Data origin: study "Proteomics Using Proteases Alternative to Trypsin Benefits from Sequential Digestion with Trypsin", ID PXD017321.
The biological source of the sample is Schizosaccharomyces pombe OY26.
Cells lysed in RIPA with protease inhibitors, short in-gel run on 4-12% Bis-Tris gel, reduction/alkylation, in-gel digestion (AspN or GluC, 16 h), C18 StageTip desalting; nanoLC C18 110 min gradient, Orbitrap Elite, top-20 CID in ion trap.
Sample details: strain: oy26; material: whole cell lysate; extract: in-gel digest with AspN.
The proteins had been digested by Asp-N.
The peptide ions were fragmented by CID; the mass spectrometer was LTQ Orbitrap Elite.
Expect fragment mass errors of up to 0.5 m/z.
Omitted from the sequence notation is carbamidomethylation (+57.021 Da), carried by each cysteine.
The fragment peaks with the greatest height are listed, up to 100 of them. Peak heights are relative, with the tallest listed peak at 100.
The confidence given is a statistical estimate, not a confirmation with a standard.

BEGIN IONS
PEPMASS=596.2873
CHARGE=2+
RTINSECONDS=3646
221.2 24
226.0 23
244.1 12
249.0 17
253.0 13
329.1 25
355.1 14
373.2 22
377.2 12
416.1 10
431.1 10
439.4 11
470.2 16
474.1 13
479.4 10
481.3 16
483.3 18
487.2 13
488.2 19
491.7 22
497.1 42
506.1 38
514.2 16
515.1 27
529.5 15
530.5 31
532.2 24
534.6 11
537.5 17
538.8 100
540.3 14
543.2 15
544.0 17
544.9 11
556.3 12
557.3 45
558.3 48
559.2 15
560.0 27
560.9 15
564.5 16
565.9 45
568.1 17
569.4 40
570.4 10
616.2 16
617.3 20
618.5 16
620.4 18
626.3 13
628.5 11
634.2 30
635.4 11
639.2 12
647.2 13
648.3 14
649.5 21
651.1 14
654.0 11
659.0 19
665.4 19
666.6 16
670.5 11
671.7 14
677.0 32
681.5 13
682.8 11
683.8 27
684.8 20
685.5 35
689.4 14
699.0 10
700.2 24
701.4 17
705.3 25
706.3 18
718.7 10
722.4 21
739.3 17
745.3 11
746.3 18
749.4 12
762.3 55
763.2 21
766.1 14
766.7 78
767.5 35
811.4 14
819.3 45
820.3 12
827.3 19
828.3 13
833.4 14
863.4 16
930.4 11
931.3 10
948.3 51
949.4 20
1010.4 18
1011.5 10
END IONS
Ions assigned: 329.1 [y2], 558.3 [y4], 705.3 [y5], 819.3 [y6], 948.3 [y7], 538.8 [y8²⁺], 244.1 [b2], 373.2 [b3], 487.2 [b4], 634.2 [b5], 762.3 [b6], 863.4 [b7], 1010.4 [b8], 540.3 [y4-H2O], 930.4 [y7-H2O], 226.0 [b2-H2O], 355.1 [b3-H2O], 745.3 [b6-NH3], 559.2 [y4+i], 635.4 [b5+i], 763.2 [b6+i], 820.3 [y6+i], 949.4 [y7+i], 1011.5 [b8+i]
Match: DKENFKTFY
Assignment confidence: almost certain, 99%
PTMs: none | Formula: C56H78N12O17 | Calculated mass: 1190.5608 Da | Precursor error: -0.6 ppm | Cleavages seen: 8 of 8 | Protein match: Heat shock protein 90 homolog (swo1, P41887) | Protein positions: 405-413 | Precursor neutral mass: 1190.560 Da